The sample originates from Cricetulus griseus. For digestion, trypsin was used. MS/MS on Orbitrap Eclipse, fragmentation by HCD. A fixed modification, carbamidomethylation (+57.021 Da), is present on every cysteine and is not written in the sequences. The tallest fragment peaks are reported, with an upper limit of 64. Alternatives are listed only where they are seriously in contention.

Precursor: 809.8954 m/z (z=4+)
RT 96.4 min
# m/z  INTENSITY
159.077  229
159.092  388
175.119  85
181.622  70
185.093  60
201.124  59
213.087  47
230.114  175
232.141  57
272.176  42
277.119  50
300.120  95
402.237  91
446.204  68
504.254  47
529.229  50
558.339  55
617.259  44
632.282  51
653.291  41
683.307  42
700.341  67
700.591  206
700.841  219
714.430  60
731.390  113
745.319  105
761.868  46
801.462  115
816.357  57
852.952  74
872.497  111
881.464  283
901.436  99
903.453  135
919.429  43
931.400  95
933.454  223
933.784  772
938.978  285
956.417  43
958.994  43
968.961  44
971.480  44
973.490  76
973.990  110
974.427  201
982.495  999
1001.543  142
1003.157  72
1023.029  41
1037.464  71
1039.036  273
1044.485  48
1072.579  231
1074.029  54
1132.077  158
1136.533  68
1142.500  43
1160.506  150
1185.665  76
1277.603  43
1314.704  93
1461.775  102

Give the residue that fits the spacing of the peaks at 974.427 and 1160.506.
That is a gap of 186.079, so it matches tryptophan (W) (residue mass 186.079).

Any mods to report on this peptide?
No modification to report.

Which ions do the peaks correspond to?
* 402.237 = y4
* 558.339 = y5
* 714.430 = y7
* 801.462 = y8
* 872.497 = y9
* 1001.543 = y10
* 1072.579 = y11
* 1185.665 = y12
* 1314.704 = y13
* 1461.775 = y14
* 731.390 = y14^2
* 852.952 = y17^2
* 881.464 = y18^2
* 938.978 = y19^2
* 982.495 = y20^2
* 1039.036 = y21^2
* 1132.077 = y22^2
* 903.453 = y26^3
* 1003.157 = y29^3
* 159.077 = b2
* 230.114 = b3
* 529.229 = b6
* 683.307 = b8
* 974.427 = b10
* 1160.506 = b11
* 973.490 = y20-18^2
* 956.417 = b10-18
* 1142.500 = b11-18
* 185.093 = int(SP)
* 201.124 = int(LS)
* 213.087 = int(PD)
* 277.119 = int(FE)
* 300.120 = int(PDS)
* 446.204 = int(PGYQ)
* 617.259 = int(PDSPGY)
* 632.282 = int(PGYQW)
* 159.092 = Imm-W
* 973.990 = y20-18^2 isotope

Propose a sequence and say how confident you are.
SAAPDSPGYQWLSDGSGVFEIAEASGVRPGTK
Probability correct: 0.99

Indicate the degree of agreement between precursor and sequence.
The computed m/z is 809.8928; the error is therefore +3.2 ppm.

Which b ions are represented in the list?
b2, b3, b6, b8, b10 and b11.